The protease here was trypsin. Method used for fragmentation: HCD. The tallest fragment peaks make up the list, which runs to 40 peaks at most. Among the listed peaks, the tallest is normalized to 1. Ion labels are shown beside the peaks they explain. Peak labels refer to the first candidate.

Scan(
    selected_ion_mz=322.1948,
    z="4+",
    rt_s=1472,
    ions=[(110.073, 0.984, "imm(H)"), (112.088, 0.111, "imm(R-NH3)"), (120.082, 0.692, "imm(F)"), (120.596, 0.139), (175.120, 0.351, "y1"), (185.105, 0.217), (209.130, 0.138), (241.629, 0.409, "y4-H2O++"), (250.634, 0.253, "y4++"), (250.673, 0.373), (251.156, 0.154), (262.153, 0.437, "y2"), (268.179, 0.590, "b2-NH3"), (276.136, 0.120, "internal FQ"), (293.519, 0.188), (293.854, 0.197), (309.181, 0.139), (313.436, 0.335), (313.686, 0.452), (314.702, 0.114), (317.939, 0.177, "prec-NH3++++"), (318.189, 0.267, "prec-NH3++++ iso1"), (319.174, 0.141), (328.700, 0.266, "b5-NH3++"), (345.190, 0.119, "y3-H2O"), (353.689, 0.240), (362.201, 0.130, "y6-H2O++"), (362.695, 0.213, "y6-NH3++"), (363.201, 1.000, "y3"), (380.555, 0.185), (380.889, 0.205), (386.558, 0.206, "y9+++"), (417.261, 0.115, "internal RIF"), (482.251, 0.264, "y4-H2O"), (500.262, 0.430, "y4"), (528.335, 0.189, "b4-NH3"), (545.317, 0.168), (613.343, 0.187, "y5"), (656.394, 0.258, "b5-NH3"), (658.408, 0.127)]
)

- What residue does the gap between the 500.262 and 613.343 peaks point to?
  Delta = 113.081; match: leucine or isoleucine (L/I) (residue mass 113.084).

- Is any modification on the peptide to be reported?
  None.

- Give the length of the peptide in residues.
  Its length is 10 residues.

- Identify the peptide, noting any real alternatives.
  KRIFQIHTSR - secure, 99%

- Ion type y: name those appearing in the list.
  y1, y2, y3, y4, y5 and y9.

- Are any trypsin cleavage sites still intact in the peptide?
  Cleavage did not occur after K1 and R2; the total is 2.

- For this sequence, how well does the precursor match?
  Error +6.7 ppm vs. calculated m/z 322.1926.

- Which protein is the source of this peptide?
  26S proteasome regulatory subunit 4 (PSMC1, P62191), residues 362 to 371.